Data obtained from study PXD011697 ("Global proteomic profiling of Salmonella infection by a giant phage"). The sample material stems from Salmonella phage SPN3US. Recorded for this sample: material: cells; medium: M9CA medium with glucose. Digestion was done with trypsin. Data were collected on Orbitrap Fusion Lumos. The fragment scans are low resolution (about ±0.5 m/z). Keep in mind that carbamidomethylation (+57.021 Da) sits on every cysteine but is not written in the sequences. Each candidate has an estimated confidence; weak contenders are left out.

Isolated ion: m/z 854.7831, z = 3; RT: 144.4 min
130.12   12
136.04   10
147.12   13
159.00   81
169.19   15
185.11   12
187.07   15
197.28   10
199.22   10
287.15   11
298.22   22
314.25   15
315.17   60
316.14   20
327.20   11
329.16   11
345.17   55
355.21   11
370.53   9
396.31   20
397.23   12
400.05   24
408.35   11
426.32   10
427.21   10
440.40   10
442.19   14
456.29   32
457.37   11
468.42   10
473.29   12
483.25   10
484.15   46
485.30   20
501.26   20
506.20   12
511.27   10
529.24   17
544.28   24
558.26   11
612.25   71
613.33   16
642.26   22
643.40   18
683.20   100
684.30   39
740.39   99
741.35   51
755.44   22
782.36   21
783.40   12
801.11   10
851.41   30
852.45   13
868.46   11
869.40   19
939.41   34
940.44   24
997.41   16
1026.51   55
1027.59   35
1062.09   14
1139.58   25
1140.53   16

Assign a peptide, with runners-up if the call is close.
[Gln->pyro-Glu]-QWWQAVSGALAELLSAQPVAQPTK (prob. 0.99)

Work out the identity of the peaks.
ion	m/z
b5	683.20
y7	740.39
immonium W	159.00
b4	612.25
y10	1026.51
y3	345.17
y7 iso1	741.35
b3	484.15
b5 iso1	684.30
y10 iso1	1027.59
y9	939.41
a3 or y4-17	456.29
y8-17 or b7-18	851.41
y11	1139.58
y5	544.28
b2	298.22
b6	782.36
b3 iso1	485.30
b7	869.40
y11 iso1	1140.53
b9	997.41
b4 iso1	613.33
y1	147.12
y4	473.29
y3-18	327.20
y8	868.46

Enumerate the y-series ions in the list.
y1, y3, y4, y5, y7, y8, y9, y10 and y11.

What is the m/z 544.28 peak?
m/z 544.28: y5, the last 5 residues (AQPTK), charge 1+.

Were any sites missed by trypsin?
No.